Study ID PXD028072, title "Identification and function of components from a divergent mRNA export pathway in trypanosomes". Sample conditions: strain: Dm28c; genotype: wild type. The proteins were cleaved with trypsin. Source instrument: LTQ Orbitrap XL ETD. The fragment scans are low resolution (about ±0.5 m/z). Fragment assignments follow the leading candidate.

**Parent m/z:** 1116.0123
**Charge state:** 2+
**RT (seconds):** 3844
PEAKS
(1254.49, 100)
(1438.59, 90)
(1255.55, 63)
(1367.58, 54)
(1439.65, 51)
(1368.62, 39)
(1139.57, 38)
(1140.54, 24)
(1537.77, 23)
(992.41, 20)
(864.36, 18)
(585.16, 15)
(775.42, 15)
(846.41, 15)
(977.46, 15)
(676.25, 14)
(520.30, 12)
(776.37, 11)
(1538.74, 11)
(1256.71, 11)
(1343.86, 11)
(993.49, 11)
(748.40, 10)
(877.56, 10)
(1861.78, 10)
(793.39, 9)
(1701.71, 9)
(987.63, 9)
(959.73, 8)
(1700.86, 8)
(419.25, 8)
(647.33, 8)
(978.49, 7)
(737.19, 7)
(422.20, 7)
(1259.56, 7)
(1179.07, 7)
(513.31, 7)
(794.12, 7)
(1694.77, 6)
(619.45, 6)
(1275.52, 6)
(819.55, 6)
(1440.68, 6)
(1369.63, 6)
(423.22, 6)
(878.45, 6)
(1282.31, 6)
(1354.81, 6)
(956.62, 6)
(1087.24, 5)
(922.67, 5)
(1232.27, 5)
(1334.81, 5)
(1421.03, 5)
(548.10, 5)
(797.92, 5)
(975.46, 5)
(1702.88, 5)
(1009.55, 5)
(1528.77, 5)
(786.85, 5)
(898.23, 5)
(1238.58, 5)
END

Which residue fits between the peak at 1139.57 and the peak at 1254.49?
Peak-to-peak difference 114.92; matches aspartate (D), residue mass 115.03.

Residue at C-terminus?
K, lysine.

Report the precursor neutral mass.
2230.010 Da, where the mass equals 2 times (m/z − 1.00728).

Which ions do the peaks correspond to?
* 419.25 = y4
* 520.30 = y5
* 619.45 = y6
* 748.40 = y7
* 877.56 = y8
* 992.41 = y9
* 1139.57 = y10
* 1254.49 = y11
* 1367.58 = y12
* 1438.59 = y13
* 1537.77 = y14
* 1700.86 = y15
* 987.63 = y17^2+
* 793.39 = b6
* 864.36 = b7
* 977.46 = b8
* 975.46 = y9-NH3
* 513.31 = b4-H2O
* 676.25 = b5-H2O
* 775.42 = b6-H2O
* 846.41 = b7-H2O
* 1694.77 = b14-NH3
* 878.45 = y8 isotope
* 978.49 = b8 isotope
* 993.49 = y9 isotope
* 1140.54 = y10 isotope
* 1255.55 = y11 isotope
* 1368.62 = y12 isotope
* 1439.65 = y13 isotope
* 1538.74 = y14 isotope
* 1701.71 = y15 isotope

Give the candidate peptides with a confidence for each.
EQLC[Carbamidomethyl]YVALDFDEEVTNSAK (99%)

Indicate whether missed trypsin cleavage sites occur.
It has none.